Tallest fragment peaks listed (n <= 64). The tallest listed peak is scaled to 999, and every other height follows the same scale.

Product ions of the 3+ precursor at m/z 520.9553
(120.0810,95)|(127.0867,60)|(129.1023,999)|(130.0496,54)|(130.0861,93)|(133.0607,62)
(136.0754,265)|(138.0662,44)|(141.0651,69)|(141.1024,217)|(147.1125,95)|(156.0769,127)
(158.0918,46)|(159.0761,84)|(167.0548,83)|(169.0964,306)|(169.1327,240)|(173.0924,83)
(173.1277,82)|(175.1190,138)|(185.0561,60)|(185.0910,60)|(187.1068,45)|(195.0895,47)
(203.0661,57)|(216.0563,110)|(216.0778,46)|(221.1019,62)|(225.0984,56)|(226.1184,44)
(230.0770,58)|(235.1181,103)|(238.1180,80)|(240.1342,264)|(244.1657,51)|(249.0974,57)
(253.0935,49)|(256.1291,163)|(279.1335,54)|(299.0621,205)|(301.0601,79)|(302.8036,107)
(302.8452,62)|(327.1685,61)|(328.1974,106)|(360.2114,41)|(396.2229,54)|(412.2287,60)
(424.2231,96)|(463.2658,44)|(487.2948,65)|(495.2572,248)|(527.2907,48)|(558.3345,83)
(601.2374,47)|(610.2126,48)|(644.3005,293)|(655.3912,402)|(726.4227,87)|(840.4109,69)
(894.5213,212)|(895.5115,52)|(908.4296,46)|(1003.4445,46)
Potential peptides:
1. ATPASPAAPAAPASRPK: 99%
Chemical formula: C68H113N21O21
Mass error: +1.3 ppm
Backbone bonds with an ion: 8 of 16
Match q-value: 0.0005
Neutral mass: 1559.844 Da
Peptide ends: one end was not made by the enzyme
Stretches of unproven order: A1-T2, P3-A8, P9-A10, S14-R15
Fragment annotation:
mz,ion
147.1125,y1
244.1657,y2
487.2948,y4
558.3345,y5
655.3912,y6
328.1974,y6(2+)
726.4227,y7
894.5213,y9
173.0924,b2
129.1023,y1-H2O
130.0861,y1-NH3

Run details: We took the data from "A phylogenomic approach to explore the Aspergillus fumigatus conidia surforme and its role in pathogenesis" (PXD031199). Sample details: material: conidial surface peptides (trypsin shaving); medium: potato dextrose agar. Cleavage enzyme: trypsin. For these measurements the instrument was Q Exactive HF.